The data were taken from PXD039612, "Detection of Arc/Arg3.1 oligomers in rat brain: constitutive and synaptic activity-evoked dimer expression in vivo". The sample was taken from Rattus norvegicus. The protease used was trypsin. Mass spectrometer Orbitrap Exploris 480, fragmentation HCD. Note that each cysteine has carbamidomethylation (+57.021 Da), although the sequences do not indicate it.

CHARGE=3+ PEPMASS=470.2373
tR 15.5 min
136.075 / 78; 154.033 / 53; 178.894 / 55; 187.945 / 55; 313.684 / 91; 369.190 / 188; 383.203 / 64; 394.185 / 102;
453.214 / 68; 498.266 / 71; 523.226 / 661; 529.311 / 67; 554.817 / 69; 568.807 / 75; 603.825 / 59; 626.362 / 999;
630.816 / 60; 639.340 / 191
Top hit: HQQEPYPERPK
Probability: 90%
Mods: none | Calculated monoisotopic mass: 1407.6895 Da | Mass error: +0.4 ppm | Bonds covered: 4 of 10 | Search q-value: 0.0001 | Observed mass: 1407.690 Da
Fragment matches:
y4 529.31
y5 626.36
y5 2+ 313.68
b3 394.19
b4 523.23
int PER 383.20
imm. Y 136.08